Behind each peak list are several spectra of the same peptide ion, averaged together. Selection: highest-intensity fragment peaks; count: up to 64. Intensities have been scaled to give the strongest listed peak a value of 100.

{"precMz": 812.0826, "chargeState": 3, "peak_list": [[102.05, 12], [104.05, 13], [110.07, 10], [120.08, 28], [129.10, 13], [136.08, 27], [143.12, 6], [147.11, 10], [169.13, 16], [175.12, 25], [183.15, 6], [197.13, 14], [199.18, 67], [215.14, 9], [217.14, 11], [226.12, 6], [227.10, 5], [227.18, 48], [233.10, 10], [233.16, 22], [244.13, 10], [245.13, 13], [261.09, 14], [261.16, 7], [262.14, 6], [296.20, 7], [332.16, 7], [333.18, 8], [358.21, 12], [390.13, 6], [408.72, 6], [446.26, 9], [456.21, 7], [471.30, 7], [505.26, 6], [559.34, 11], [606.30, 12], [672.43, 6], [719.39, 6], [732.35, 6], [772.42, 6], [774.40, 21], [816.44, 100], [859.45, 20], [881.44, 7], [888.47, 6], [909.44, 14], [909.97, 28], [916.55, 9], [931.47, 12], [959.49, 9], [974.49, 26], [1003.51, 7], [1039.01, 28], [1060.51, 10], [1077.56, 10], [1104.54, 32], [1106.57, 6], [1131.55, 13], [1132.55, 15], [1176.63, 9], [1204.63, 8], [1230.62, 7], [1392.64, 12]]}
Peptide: LLMEETGIPVVVAEDPLTC(+57.02)VAR + a sodium ion in place of a proton (+21.982 Da) (site open)
Assignment confidence: firm
From protein: Cell shape-determining protein MreB (mreB, P0A9X4) | Species: Escherichia coli
Peak identities:
ion	m/z
y1 +R	175.12
y4 +C(+57.02)VA	505.26
y5 +T	606.30
y6 +L	719.39
y7 +P	816.44
y7++	408.72
y8 +D	931.47
y9 +E	1060.51
y10 +A	1131.55
y11 +V	1230.62
y18++	974.49
y19++ +E	1039.01
y20++ +M	1104.54
y21+++ +L	774.40
b2 +LL	227.18
b3 +M	358.21
b8	909.44
b11 +PVV	1204.63
a2	199.18
a8	881.44
a11	1176.63
int PV-CO	169.13
int PV	197.13
int LT	215.14
int LM-CO	217.14
int ME-CO	233.10
int LM	245.13
int ME	261.09
int PVV	296.20
imm(E)	102.05
imm(M)	104.05
y10 iso1	1132.55

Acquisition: Organism(s): Escherichia coli. MS/MS fragmentation: HCD.